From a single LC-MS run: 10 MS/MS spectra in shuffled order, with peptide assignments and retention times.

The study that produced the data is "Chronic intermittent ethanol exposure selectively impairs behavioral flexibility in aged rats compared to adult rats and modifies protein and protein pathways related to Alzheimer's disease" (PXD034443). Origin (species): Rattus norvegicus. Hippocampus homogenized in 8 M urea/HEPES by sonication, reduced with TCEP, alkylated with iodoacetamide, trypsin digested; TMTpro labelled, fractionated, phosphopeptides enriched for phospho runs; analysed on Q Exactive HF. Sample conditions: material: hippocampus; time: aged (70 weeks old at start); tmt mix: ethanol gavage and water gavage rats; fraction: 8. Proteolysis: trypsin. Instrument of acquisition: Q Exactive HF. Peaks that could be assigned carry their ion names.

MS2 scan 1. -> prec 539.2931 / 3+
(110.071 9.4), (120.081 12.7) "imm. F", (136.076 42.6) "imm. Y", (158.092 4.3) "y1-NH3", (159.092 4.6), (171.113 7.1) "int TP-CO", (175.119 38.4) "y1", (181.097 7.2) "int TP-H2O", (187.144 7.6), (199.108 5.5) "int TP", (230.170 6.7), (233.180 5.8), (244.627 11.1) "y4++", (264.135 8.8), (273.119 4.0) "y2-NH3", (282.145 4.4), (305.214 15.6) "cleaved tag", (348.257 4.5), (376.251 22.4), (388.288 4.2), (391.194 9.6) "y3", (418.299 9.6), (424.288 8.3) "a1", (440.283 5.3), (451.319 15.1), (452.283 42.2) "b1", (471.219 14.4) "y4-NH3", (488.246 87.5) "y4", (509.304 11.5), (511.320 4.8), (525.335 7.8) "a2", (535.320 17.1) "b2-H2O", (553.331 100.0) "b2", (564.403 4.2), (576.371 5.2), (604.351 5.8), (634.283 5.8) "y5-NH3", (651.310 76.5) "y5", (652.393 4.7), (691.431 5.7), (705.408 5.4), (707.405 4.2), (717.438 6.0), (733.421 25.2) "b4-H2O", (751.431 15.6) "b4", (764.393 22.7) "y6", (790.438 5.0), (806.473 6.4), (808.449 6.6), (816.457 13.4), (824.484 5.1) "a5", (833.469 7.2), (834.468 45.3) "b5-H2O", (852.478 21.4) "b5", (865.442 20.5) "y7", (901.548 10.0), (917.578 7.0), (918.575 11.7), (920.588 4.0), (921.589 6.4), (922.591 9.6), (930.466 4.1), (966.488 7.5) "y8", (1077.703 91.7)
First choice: (+304.21)-FTPTTIYPTDR
Match probability: 0.99
Elution time: 64.8 minutes

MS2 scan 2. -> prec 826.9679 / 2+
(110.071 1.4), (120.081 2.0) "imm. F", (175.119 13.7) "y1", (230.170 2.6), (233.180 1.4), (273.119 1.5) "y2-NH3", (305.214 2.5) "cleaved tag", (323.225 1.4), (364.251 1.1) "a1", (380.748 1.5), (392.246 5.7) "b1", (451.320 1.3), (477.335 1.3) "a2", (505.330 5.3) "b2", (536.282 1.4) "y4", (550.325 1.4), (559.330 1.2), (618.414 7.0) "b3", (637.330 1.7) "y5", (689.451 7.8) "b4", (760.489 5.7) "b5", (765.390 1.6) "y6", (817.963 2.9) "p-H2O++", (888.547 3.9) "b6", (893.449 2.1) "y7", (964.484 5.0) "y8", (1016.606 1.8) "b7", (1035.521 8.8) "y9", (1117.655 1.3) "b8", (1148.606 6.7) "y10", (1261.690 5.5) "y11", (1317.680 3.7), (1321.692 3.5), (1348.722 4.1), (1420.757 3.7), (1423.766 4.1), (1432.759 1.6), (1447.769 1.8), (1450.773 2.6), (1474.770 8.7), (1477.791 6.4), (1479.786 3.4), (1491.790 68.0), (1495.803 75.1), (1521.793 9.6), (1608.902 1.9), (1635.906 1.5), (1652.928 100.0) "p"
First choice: (+304.21)-SLLAAQQTFVDR
Match probability: 0.99
Elution time: 67.6 minutes

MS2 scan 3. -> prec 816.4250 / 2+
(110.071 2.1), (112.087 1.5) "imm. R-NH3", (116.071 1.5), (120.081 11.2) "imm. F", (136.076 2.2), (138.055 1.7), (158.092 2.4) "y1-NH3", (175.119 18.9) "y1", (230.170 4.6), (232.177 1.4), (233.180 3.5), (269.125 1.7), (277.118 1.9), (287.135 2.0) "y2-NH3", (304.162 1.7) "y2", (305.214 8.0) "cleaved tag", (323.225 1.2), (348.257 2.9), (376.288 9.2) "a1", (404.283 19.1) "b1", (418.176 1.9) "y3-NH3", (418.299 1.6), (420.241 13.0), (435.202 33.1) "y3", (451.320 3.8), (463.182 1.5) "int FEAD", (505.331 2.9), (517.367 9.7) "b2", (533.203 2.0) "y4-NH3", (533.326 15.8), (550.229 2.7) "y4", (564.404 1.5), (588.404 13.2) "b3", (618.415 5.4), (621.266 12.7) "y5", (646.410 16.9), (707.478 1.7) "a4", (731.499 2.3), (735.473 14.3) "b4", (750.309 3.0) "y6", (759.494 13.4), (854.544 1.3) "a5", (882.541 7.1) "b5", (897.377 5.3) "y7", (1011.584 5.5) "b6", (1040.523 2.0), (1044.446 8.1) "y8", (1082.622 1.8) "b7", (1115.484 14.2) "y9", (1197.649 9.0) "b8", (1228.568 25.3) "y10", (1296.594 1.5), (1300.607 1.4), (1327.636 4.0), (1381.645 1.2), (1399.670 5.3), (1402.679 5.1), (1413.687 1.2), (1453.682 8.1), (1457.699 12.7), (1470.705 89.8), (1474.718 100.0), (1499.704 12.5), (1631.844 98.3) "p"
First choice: (+304.21)-VLAFFEADMER
Match probability: 0.99
Elution time: 94.7 minutes

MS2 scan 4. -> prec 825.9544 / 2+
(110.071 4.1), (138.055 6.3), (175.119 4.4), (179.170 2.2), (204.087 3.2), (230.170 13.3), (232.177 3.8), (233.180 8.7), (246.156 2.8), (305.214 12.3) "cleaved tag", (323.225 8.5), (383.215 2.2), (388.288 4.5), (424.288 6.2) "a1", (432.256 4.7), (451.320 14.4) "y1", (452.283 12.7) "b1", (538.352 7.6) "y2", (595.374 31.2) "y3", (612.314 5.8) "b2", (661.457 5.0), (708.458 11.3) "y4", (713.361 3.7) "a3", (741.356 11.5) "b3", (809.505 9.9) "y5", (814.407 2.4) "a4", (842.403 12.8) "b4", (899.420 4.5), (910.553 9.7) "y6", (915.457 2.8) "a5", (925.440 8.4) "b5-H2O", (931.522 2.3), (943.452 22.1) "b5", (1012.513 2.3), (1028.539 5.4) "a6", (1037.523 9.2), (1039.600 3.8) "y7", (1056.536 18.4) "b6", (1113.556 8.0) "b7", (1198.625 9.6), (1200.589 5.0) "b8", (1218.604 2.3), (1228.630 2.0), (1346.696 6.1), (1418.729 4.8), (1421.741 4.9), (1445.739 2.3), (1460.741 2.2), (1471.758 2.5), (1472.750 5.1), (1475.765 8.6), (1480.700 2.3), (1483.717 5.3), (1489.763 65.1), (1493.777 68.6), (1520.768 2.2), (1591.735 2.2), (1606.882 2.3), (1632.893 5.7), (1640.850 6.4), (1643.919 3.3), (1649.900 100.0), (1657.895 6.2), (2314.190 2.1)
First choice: (+304.21)-FC(+57.02)ETTIGSK(+304.21)
Match probability: 0.99
Elution time: 55.1 minutes

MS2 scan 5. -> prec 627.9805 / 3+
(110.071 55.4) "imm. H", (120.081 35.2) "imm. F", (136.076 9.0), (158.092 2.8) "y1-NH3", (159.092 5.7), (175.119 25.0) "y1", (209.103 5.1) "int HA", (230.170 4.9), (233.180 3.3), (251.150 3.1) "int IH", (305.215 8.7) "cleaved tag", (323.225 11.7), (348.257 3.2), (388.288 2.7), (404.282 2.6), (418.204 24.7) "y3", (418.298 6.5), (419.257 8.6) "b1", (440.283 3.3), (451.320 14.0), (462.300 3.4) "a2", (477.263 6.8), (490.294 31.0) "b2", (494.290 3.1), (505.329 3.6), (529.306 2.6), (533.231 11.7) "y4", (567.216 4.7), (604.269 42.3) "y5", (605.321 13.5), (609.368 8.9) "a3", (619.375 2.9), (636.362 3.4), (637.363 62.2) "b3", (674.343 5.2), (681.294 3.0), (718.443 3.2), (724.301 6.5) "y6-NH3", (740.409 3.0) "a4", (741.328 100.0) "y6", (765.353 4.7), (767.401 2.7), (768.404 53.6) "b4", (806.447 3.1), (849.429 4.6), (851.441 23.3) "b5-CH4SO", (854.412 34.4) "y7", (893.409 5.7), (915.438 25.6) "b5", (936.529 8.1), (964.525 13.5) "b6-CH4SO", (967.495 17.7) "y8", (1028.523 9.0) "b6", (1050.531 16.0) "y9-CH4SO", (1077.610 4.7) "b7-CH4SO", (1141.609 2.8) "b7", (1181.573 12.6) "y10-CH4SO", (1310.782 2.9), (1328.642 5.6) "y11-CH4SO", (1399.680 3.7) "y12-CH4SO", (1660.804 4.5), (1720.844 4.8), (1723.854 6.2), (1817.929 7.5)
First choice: (+304.21)-NAFMM(+15.99)LIHADQDR
Match probability: 0.99
Elution time: 67.1 minutes

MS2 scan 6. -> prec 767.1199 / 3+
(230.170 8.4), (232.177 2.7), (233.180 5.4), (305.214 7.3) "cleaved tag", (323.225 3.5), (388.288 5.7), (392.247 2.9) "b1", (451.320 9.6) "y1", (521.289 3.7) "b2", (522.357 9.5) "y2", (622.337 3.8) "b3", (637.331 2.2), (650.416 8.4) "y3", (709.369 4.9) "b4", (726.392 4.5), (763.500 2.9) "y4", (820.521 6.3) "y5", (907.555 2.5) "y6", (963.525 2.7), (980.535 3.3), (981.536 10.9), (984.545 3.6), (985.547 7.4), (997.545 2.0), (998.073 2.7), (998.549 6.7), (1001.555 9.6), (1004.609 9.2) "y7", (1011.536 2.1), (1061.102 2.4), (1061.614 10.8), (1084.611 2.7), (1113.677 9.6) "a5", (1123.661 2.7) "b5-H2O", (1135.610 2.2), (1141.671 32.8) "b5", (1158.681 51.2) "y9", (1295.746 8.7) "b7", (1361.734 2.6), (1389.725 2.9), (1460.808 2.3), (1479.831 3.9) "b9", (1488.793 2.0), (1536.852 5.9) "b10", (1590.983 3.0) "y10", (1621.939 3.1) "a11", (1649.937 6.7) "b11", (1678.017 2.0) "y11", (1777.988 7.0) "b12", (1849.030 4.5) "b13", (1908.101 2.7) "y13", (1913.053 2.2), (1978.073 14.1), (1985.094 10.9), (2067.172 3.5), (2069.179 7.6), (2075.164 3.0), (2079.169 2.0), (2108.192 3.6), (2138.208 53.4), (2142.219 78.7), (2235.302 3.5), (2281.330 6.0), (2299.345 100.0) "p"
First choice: (+304.21)-SETSK(+304.21)PGPSGLQAK(+304.21)
Match probability: 0.99
Elution time: 39.8 minutes

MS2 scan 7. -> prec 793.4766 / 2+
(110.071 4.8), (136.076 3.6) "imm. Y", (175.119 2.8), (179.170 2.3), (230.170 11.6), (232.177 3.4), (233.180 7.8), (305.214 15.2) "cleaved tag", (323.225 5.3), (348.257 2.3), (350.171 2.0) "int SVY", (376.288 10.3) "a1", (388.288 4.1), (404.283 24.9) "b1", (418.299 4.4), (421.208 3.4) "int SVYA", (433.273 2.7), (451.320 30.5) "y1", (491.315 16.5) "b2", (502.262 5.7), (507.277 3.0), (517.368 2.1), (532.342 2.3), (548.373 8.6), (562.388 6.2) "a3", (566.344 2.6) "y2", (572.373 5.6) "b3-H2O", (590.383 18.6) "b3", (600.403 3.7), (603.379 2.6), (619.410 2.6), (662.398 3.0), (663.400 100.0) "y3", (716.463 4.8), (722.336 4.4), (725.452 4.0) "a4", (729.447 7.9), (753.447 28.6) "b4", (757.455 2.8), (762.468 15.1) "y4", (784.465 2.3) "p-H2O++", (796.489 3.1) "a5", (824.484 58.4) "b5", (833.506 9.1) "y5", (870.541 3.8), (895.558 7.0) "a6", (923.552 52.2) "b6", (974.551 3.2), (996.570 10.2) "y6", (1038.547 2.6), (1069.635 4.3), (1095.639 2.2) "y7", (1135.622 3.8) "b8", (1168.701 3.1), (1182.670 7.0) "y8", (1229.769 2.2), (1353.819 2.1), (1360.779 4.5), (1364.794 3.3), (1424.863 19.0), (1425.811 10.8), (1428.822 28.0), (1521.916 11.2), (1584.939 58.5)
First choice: (+304.21)-VSVYAVPDK(+304.21)
Match probability: 0.99
Elution time: 61.6 minutes

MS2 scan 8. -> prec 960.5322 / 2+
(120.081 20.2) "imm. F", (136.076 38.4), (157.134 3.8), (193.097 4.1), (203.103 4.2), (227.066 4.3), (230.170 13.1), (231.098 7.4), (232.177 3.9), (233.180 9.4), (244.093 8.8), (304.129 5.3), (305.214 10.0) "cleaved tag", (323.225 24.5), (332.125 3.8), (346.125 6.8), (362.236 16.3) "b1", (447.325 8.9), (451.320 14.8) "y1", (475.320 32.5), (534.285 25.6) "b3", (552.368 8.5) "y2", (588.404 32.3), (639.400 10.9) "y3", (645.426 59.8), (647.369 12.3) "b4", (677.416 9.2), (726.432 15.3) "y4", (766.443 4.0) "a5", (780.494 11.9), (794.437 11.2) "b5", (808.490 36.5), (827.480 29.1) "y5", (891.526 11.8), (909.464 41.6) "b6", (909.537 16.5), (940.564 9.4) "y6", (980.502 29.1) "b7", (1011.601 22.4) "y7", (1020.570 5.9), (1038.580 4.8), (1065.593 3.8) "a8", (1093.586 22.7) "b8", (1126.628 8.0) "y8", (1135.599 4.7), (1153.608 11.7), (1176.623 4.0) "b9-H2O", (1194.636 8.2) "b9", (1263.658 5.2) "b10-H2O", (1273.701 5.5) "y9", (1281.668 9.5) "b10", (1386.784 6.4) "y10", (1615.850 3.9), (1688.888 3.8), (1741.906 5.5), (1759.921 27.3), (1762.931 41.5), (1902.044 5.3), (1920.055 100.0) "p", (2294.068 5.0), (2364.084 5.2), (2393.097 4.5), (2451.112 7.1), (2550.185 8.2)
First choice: (+304.21)-GGDLFDAITSSTK(+304.21)
Match probability: 0.98
Elution time: 82.2 minutes

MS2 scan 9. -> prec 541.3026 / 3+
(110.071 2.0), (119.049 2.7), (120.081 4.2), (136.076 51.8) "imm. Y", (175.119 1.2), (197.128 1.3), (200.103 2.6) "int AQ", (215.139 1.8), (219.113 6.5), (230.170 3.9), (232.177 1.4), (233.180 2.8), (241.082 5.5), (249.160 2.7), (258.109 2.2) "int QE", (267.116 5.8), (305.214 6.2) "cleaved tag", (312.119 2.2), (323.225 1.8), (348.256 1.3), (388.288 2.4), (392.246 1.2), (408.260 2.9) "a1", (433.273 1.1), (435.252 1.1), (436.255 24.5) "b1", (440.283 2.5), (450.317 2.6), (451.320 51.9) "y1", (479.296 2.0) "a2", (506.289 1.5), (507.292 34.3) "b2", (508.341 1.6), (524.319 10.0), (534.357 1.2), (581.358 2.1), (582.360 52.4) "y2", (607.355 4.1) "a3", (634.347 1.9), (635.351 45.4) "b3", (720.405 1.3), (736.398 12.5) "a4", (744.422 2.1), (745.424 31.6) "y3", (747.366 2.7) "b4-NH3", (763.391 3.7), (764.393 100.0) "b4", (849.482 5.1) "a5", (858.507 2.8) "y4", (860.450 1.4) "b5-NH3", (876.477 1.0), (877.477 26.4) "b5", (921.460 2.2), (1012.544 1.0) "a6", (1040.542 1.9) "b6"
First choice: (+304.21)-MAQELYMK(+304.21)
Match probability: 0.99
Elution time: 64.5 minutes

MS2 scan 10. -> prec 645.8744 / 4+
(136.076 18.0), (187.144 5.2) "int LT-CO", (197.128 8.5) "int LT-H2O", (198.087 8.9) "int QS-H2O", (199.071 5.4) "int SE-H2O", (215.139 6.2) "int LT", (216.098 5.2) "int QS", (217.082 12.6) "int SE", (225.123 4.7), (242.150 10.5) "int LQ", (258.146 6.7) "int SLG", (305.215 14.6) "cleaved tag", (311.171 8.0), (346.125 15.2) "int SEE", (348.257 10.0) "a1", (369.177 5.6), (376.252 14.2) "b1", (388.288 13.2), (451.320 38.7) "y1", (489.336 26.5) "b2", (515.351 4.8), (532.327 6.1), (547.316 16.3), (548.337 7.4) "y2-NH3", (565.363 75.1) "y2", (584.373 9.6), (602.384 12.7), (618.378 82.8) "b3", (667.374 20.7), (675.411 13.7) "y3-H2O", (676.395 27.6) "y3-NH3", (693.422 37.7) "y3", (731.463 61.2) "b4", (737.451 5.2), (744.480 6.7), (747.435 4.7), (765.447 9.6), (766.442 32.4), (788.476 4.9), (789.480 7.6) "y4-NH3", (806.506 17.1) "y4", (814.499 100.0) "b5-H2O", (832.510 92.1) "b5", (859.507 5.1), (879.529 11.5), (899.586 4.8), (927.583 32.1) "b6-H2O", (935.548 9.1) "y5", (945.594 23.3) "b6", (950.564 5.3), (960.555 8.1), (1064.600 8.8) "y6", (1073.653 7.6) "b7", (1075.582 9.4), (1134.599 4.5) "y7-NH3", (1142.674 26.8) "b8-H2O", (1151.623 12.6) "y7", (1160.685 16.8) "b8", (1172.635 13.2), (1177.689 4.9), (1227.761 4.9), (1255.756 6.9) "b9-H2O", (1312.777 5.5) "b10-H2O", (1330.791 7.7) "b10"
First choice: (+304.21)-AIELTLQSLGVSEELQNK(+304.21)
Match probability: 0.99
Elution time: 96.8 minutes